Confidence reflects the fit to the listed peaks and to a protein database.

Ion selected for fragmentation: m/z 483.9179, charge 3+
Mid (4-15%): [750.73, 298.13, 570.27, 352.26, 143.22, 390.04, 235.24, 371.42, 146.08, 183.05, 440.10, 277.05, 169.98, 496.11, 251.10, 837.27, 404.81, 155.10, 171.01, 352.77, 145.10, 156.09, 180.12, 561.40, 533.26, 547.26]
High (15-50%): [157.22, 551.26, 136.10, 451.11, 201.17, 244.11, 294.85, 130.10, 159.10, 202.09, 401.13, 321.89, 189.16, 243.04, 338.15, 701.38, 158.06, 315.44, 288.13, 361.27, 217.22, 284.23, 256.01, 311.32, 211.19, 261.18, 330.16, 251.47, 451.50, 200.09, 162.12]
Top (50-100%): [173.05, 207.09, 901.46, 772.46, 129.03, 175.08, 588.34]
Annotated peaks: y1 (175.08) | y2 (338.15) | y4 (588.34) | y5 (701.38) | y6 (772.46) | y7 (901.46) | y7++ (451.50) | y9++ (551.26) | y4-H2O (570.27) | imm(Y) (136.10)
Candidates:
  GGSFSLEALHLYR, probability 0.99
PTMs: none
Molecular formula: C66H100N18O19
Error: -6.4 ppm
Bond coverage: 7 of 12
From protein: Thioredoxin domain-containing protein (AB1Y20_009094, A0AB34K5N7)
Residues: 11-23
Protein's organism: Prymnesium parvum
Residues the ladder does not order: G1-F4, S5-L6, H10-L11

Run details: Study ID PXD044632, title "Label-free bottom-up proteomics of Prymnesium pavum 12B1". Sample: Prymnesium parvum. The sample: strain: 12B1; material: lyophilized cell pellet; extract: tryptic peptides (urea/SDS lysate). Cleavage enzyme: trypsin. Acquired on Orbitrap Fusion with HCD. Fragment m/z values are accurate only to about 0.5.